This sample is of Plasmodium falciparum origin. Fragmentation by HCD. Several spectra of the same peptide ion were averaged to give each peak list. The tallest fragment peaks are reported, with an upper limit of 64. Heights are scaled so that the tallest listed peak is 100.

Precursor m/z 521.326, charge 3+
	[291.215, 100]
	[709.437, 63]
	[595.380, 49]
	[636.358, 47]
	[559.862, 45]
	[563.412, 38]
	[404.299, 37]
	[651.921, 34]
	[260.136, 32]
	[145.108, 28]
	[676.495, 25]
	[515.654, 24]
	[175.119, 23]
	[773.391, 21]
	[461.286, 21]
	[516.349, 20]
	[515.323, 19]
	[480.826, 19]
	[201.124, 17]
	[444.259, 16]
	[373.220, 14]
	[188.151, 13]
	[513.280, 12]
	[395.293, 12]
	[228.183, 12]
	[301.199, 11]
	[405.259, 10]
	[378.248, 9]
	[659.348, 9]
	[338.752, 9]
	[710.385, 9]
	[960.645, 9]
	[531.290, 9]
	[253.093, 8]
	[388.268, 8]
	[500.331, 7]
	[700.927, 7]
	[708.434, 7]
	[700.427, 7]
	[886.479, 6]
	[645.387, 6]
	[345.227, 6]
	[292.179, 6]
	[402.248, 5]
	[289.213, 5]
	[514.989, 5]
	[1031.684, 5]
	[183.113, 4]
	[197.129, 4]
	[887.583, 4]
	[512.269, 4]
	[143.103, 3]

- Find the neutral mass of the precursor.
  It is 1560.956 Da, since (m/z − 1.00728) × 3 gives that value.

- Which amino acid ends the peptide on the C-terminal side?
  Lysine, symbol K.

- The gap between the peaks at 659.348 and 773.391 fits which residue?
  A difference of 114.043 is observed; it matches asparagine (N), residue mass 114.043.

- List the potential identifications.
  #1 (+144.10)-DLASAGNLLK(+144.10)K(+144.10) [99%]

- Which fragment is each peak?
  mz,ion
145.11,cleaved tag
260.14,b1+
291.22,y1+
338.75,y3++
345.23,a2+
373.22,b2+
395.29,y4++
444.26,b3+
480.83,y6++
513.28,b4-H2O+
515.32,prec-H2O+++
515.65,prec-NH3+++
516.35,y7++
531.29,b4+
559.86,y8++
563.41,y2+
595.38,y9++
651.92,y10++
659.35,b6+
676.50,y3+
773.39,b7+
886.48,b8+
960.65,y6+
1031.68,y7+